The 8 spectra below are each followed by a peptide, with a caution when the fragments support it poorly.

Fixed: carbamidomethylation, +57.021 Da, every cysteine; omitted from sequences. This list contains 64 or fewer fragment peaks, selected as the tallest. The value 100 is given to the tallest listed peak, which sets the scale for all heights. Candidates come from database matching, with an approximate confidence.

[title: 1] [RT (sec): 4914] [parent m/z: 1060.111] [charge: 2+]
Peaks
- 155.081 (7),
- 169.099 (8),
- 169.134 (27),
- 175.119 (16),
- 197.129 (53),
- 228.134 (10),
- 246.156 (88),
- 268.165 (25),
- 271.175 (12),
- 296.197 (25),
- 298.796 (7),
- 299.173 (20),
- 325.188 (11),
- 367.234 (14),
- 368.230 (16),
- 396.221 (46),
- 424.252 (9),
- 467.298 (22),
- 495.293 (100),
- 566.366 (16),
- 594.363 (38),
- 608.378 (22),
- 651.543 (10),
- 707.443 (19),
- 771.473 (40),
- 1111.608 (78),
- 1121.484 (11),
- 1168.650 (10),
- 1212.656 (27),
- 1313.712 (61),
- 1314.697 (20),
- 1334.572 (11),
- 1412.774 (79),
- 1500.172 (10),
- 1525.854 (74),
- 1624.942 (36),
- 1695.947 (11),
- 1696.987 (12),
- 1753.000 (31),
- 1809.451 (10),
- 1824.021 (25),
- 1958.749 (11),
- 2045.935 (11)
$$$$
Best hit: VPVAGAVIVTTPQDLALLDAR
Reliability: 0.99
Chemical formula: C95H163N25O29
Share of listed intensity explained: 84%
Observed mass: 2118.207 Da
Matched peaks: 169.134 [a2], 175.119 [y1], 197.129 [b2], 228.134 [int(VAG)], 246.156 [y2], 268.165 [int(PVA)], 296.197 [b3], 299.173 [int(VAGA)], 325.188 [int(PVAG)], 367.234 [b4], 396.221 [int(PVAGA)], 424.252 [b5], 467.298 [a6], 495.293 [b6], 566.366 [a7], 594.363 [b7], 707.443 [b8], 771.473 [y7], 1111.608 [y10], 1212.656 [y11], 1313.712 [y12], 1412.774 [y13], 1525.854 [y14], 1624.942 [y15], 1695.947 [y16], 1753.000 [y17], 1824.021 [y18]

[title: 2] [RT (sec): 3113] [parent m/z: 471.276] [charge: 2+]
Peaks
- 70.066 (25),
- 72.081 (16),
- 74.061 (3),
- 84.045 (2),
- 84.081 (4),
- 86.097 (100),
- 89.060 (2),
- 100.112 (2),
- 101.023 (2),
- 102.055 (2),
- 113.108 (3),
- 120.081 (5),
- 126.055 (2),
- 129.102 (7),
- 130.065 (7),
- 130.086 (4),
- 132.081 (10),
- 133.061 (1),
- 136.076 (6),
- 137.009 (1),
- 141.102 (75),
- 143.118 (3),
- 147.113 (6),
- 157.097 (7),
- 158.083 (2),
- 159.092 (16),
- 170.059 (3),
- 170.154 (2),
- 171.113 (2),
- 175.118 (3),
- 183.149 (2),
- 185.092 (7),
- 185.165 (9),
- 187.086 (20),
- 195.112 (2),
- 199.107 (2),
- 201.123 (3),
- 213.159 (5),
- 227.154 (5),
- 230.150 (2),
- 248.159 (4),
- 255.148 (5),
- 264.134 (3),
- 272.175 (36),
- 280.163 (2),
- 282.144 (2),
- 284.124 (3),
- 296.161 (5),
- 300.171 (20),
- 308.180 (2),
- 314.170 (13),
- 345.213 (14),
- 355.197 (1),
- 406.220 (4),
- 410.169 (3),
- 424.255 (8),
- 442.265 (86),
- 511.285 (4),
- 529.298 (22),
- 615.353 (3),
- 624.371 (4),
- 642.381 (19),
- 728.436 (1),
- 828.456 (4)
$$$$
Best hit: LWLSPPTK
Reliability: 0.99
Chemical formula: C46H72N10O11
Share of listed intensity explained: 66%
Observed mass: 940.537 Da
Matched peaks: 70.066 [imm(P)], 74.061 [imm(T)], 84.081 [imm(K-NH3)], 86.097 [imm(L/I)], 129.102 [y1-H2O], 130.086 [y1-NH3], 147.113 [y1], 157.097 [int(SP-CO)], 159.092 [imm(W)], 171.113 [int(PT-CO)], 185.092 [int(SP)], 195.112 [int(PP)], 199.107 [int(PT)], 201.123 [int(LS)], 230.150 [y2-H2O], 248.159 [y2], 264.134 [int(SPP-H2O)], 272.175 [a2], 282.144 [int(SPP)], 296.161 [int(PPT)], 300.171 [b2], 345.213 [y3], 406.220 [y7-NH3 2+], 424.255 [y4-H2O], 442.265 [y4], 511.285 [y5-H2O], 529.298 [y5], 624.371 [y6-H2O], 642.381 [y6], 828.456 [y7]

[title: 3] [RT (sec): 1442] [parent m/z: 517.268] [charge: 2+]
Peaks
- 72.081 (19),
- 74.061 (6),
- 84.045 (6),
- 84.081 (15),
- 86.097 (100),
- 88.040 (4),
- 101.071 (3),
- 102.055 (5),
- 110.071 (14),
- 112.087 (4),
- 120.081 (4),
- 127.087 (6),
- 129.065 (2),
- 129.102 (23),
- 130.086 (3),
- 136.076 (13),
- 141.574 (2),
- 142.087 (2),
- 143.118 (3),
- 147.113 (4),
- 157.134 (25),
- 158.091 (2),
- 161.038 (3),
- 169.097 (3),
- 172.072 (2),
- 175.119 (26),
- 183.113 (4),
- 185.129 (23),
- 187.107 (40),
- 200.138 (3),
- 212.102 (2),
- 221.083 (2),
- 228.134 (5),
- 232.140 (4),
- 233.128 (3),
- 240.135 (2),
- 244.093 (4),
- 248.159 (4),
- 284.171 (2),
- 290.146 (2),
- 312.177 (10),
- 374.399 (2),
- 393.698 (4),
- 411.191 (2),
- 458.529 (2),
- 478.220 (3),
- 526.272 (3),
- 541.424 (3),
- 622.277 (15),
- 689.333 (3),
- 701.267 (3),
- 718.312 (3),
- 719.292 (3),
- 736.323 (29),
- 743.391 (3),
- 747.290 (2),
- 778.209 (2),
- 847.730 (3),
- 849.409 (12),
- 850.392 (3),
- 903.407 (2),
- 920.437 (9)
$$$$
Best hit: IAINGSTSDR
Reliability: 0.99
Chemical formula: C41H72N14O17
Share of listed intensity explained: 53%
Observed mass: 1032.521 Da
Matched peaks: 74.061 [imm(T)], 86.097 [imm(L/I)], 88.040 [imm(D)], 112.087 [imm(R-NH3)], 157.134 [a2], 158.091 [y1-NH3], 172.072 [int(NG)], 175.119 [y1], 185.129 [b2], 200.138 [int(IN-CO)], 228.134 [int(IN)], 290.146 [y2], 478.220 [y4], 622.277 [y6], 718.312 [y7-H2O], 719.292 [y7-NH3], 736.323 [y7], 849.409 [y8], 903.407 [y9-NH3], 920.437 [y9]

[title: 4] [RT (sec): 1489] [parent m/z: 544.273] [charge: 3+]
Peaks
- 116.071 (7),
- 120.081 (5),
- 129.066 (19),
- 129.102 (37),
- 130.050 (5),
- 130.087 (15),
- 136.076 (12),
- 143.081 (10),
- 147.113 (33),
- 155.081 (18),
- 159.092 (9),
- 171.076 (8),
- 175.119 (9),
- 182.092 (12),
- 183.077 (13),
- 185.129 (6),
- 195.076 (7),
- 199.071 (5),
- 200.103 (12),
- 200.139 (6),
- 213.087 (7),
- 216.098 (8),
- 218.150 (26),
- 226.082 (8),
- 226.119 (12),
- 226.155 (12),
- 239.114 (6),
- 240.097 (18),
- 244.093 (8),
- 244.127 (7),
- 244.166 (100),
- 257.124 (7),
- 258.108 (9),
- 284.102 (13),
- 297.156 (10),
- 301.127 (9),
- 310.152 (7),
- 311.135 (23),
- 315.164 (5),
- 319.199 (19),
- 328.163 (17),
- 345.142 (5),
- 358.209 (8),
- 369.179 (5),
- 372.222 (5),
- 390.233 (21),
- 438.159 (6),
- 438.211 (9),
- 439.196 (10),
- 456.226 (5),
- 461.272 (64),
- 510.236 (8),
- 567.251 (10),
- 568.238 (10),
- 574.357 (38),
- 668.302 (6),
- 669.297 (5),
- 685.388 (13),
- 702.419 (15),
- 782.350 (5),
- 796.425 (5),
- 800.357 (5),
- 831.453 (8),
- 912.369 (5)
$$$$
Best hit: QAQQETNEQIAATAK
Reliability: 0.99
Chemical formula: C66H111N21O27
Share of listed intensity explained: 65%
Observed mass: 1629.797 Da
Matched peaks: 129.102 [y1-H2O], 130.087 [y1-NH3], 143.081 [int(AA)], 147.113 [y1], 182.092 [b2-H2O], 183.077 [b2-NH3], 185.129 [int(IA)], 200.103 [b2], 200.139 [y2-H2O], 216.098 [int(TN)], 218.150 [y2], 226.082 [int(NE-H2O)], 226.119 [int(AAT-H2O)], 240.097 [int(QE-H2O)], 244.093 [int(NE)], 244.127 [int(AAT)], 257.124 [int(QQ)], 258.108 [int(QE)], 310.152 [b3-H2O], 311.135 [b3-NH3], 315.164 [int(AATA)], 319.199 [y3], 328.163 [b3], 345.142 [int(ETN)], 372.222 [y4-H2O], 390.233 [y4], 438.211 [b4-H2O], 439.196 [b4-NH3], 456.226 [b4], 461.272 [y5], 567.251 [b5-H2O], 568.238 [b5-NH3], 574.357 [y6], 668.302 [b6-H2O], 685.388 [y7-NH3], 702.419 [y7], 782.350 [b7-H2O], 800.357 [b7], 831.453 [y8], 912.369 [b8-NH3]

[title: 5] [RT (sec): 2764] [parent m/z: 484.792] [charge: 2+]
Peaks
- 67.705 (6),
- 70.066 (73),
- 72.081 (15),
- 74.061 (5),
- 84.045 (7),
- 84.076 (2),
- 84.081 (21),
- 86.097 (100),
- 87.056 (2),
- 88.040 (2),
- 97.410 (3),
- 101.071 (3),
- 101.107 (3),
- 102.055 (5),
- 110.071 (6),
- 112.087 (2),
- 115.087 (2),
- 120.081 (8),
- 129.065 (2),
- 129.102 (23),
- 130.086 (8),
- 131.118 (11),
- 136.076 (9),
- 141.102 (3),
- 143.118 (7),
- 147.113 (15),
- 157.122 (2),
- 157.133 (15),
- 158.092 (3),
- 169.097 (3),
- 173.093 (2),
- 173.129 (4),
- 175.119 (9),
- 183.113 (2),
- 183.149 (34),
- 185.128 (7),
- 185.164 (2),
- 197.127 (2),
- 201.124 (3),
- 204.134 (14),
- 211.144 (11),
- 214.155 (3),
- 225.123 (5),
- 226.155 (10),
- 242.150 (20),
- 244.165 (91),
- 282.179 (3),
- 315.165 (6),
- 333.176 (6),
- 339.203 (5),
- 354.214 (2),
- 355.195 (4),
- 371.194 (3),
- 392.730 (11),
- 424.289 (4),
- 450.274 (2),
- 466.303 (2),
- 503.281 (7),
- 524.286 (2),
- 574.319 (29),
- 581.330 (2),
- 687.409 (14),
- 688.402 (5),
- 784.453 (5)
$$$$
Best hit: LAPLAGIEGK
Reliability: 0.99
Chemical formula: C44H77N11O13
Share of listed intensity explained: 66%
Observed mass: 967.569 Da
Matched peaks: 70.066 [imm(P)], 84.045 [imm(E-H2O)], 84.081 [imm(K-NH3)], 86.097 [imm(L/I)], 101.071 [int(AG-CO)], 101.107 [imm(K)], 102.055 [imm(E)], 129.065 [int(AG)], 129.102 [y1-H2O], 130.086 [y1-NH3], 141.102 [int(AP-CO)], 147.113 [y1], 157.133 [a2], 169.097 [int(AP)], 183.149 [int(PL-CO)], 185.128 [b2], 204.134 [y2], 211.144 [int(PL)], 242.150 [int(LAG)], 282.179 [b3], 315.165 [y3-H2O], 333.176 [y3], 339.203 [int(PLAG)], 371.194 [int(AGIE)], 392.730 [y8 2+], 466.303 [b5], 503.281 [y5], 574.319 [y6], 581.330 [int(PLAGIE)], 687.409 [y7], 784.453 [y8]

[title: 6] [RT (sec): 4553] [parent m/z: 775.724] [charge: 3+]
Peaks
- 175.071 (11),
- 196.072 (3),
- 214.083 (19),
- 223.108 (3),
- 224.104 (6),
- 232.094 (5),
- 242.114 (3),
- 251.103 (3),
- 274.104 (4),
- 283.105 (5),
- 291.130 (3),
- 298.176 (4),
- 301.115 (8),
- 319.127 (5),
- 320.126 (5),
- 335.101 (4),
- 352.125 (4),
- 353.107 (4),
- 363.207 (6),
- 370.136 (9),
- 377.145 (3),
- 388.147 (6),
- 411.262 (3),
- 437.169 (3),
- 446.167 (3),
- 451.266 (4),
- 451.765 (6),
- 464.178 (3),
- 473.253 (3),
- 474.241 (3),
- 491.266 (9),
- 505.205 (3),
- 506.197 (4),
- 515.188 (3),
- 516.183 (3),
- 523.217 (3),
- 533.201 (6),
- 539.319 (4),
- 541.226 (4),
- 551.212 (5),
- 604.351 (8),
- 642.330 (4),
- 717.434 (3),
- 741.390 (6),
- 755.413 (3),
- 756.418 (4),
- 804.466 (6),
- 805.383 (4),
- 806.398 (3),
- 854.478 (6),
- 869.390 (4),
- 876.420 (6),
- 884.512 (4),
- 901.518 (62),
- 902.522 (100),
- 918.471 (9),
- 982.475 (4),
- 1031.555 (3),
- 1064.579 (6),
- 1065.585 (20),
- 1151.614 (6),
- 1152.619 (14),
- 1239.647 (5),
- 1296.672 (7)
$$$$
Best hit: YAGKDQVNPGSLILSAEM(+15.99)M(+15.99)LR
Reliability: 0.60
Observed mass: 2324.150 Da
Matched peaks: 805.383 [y7-CH4SO], 869.390 [y7], 876.420 [b8], 918.471 [y8-CH4SO], 982.475 [y8], 1031.555 [y9-CH4SO]

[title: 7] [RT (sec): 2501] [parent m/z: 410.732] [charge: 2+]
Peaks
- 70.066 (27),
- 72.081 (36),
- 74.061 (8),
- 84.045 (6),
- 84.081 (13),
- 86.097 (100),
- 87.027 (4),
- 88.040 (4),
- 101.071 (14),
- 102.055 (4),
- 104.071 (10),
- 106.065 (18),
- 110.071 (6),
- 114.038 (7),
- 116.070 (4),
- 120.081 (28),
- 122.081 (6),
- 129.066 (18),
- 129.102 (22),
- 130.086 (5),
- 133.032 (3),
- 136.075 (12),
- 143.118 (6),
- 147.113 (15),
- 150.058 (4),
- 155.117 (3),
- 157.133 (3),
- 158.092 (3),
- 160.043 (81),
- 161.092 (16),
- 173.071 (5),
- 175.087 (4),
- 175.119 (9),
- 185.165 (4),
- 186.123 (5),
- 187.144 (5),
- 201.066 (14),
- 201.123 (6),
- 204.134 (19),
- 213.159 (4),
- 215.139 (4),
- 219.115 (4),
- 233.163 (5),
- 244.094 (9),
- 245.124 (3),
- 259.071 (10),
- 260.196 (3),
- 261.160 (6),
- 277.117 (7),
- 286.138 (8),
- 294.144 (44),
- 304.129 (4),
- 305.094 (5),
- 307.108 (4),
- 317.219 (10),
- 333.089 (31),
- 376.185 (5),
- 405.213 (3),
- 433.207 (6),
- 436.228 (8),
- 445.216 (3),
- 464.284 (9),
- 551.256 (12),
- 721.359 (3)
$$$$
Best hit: AGDLFIGK
Reliability: 0.99
Chemical formula: C38H61N9O11
Share of listed intensity explained: 38%
Observed mass: 819.449 Da
Matched peaks: 84.081 [imm(K-NH3)], 86.097 [imm(L/I)], 88.040 [imm(D)], 101.071 [a2], 120.081 [imm(F)], 129.066 [b2], 129.102 [y1-H2O], 130.086 [y1-NH3], 147.113 [y1], 186.123 [y2-H2O], 204.134 [y2], 244.094 [b3], 286.138 [int(GDL)], 317.219 [y3], 376.185 [int(DLF)], 433.207 [int(GDLF)], 464.284 [y4]

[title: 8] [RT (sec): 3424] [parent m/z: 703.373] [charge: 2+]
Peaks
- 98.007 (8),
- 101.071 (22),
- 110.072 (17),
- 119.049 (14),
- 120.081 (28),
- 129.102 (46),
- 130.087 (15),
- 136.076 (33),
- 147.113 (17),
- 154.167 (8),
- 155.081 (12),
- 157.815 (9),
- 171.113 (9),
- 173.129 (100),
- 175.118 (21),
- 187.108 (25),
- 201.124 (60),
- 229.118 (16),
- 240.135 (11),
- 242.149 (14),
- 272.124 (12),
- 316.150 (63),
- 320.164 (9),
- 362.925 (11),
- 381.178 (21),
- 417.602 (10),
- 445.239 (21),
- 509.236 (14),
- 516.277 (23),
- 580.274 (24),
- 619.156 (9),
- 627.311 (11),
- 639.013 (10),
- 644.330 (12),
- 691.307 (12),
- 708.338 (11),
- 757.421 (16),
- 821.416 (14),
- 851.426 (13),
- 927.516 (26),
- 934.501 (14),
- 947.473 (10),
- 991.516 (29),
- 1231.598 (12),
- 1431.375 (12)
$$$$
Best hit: SLDVGLLQAGASM(+15.99)K
Reliability: 0.99
Chemical formula: C59H104N16O21S
Share of listed intensity explained: 65%
Observed mass: 1404.731 Da
Matched peaks: 101.071 [imm(Q)], 129.102 [y1-H2O], 130.087 [y1-NH3], 147.113 [y1], 171.113 [int(GL)], 173.129 [a2], 201.124 [b2], 229.118 [int(LD)], 242.149 [int(LQ)], 272.124 [int(DVG)], 316.150 [b3], 381.178 [y3], 445.239 [y5-CH4SO], 509.236 [y5], 516.277 [y6-CH4SO], 580.274 [y6], 644.330 [y7-CH4SO], 691.307 [y7-NH3], 708.338 [y7], 757.421 [y8-CH4SO], 821.416 [y8], 934.501 [y9], 991.516 [y10]

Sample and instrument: Protease used: trypsin. Note that the data were acquired on Q Exactive with HCD fragmentation.